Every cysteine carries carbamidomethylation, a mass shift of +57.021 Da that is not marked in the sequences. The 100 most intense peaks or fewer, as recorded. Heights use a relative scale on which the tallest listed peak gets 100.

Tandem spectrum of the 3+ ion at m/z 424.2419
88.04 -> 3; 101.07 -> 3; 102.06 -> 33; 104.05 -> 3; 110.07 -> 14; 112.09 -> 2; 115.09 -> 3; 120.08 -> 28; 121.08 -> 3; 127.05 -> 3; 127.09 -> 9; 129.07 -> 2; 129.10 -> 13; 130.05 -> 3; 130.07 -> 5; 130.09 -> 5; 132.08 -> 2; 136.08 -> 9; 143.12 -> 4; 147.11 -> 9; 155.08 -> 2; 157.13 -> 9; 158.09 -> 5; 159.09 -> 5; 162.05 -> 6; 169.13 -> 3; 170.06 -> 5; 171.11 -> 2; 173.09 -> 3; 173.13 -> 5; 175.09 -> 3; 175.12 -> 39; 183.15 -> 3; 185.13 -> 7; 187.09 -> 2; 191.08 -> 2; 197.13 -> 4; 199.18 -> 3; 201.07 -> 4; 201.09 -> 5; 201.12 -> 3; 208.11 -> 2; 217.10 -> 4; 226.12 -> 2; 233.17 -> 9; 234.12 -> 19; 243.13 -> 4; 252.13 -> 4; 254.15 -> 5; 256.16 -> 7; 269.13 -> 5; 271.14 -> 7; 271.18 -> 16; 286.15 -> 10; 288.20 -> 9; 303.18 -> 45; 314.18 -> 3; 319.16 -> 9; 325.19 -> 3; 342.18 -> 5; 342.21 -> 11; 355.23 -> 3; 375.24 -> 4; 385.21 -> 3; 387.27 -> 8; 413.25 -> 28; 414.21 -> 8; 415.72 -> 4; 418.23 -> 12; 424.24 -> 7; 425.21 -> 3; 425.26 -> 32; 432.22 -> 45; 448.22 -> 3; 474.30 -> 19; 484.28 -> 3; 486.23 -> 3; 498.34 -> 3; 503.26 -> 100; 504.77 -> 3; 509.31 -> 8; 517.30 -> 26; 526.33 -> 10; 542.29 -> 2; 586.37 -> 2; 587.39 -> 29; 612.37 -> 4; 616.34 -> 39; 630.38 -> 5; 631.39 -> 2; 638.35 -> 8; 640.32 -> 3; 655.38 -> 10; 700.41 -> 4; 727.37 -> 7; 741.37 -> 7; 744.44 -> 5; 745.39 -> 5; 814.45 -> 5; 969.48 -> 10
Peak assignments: y4 at 503.26 | y2 at 303.18 | y3 at 432.22 | y5 at 616.34 | y1 at 175.12 | immonium E at 102.06 | b4 at 413.25 | b2 at 271.18 | b3 at 342.21 | b5 at 526.33 | y2-NH3 at 286.15 | b6 at 655.38 | AL-CO internal at 157.13 | b2-H2O++ at 127.09 | b6-NH3 at 638.35 | y3-H2O at 414.21 | b5-NH3 at 509.31 | y6-H2O at 727.37 | AAL internal at 256.16 | AL internal at 185.13 | precursor+++ at 424.24 | y1-NH3 at 158.09 | AE internal at 201.09 | b2-NH3 at 254.15 | y6 at 745.39 | y4++ at 252.13 | LE internal at 243.13 | AE-CO internal at 173.09 | AALE internal at 385.21 | immonium Q at 101.07 | y4-NH3 at 486.23 | a5 at 498.34 | b3-NH3 at 325.19 | K(carb)AA internal at 314.18 | immonium R-NH3 at 112.09
Possible sequences:
1) VK(carb)AALELAEQR (0.70)
2) (carb)-VKAALELAEQR (0.20)
The doubt is over which residue is modified.
Protein: Small ribosomal subunit protein uS4 (rpsD, A0A0M3F0X6) | Species: Enterobacter cloacae | Neutral mass: 1269.704 Da

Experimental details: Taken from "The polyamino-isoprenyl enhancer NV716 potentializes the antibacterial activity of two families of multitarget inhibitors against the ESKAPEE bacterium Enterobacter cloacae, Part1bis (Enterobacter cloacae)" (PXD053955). The sample was prepared from Enterobacter cloacae. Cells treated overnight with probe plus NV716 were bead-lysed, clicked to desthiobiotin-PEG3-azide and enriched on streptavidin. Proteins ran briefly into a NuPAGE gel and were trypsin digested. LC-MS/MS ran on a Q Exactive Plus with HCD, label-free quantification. Conditions of this sample: strain: ATCC 23355; material: cell lysate; extract: streptavidin enrichment of click-labelled proteins. The sample was digested using trypsin. Mass spectrometer: Q Exactive Plus. Peaks come from MaxQuant's processed lists, in which most multiply charged fragments are given as 1+.